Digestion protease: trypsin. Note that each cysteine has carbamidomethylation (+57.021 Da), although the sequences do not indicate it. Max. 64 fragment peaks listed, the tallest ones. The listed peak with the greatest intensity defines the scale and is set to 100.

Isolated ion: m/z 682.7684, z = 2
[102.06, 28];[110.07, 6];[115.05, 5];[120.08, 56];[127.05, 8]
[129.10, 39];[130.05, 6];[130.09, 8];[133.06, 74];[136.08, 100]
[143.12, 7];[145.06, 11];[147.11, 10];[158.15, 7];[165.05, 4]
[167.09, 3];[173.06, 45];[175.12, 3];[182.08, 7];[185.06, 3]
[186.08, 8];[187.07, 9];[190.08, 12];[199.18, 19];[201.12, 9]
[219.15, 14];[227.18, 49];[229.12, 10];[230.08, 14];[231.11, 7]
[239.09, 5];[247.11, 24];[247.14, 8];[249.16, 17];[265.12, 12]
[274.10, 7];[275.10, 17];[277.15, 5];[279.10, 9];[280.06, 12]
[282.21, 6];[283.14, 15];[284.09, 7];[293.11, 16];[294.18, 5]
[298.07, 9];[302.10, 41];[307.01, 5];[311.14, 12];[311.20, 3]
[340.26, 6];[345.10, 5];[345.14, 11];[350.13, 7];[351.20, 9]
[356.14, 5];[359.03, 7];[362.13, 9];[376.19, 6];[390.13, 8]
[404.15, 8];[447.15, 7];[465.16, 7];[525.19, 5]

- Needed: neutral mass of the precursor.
  Take the m/z, subtract 1.00728, multiply what remains by 2, and you get 1363.522 Da.

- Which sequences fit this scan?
  DGEYFVEYDGGN
ID confidence: very high, 99%

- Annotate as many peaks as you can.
  133.06 [y1 +N], 190.08 [y2 +G], 362.13 [y4 +DG], 525.19 [y5 +Y], 173.06 [b2 +DG], 302.10 [b3 +E], 465.16 [b4 +Y], 115.05 [y1-18], 230.08 [y3-17], 345.10 [y4-17], 284.09 [b3-18], 447.15 [b4-18], 145.06 [a2], 274.10 [a3], 187.07 [internal GE], 201.12 [internal VE-28], 219.15 [internal FV-28], 229.12 [internal VE], 247.14 [internal FV], 265.12 [internal EY-28], 275.10 [internal EY-18], 279.10 [internal YD], 283.14 [internal YF-28], 293.11 [internal EY], 311.14 [internal YF], 350.13 [internal GEY], 376.19 [internal FVE], 102.06 [imm E], 120.08 [imm F], 136.08 [imm Y]

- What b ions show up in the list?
  b2, b3 and b4.

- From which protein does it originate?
  Major urinary protein (P02761), residues 96 to 107 (not unique: other genes encoding it, 9).

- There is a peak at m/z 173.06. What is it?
  The ion observed at m/z 173.06 is b2. It represents the first 2 residues (DG), charge 1+.

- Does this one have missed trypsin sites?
  No missed cleavages.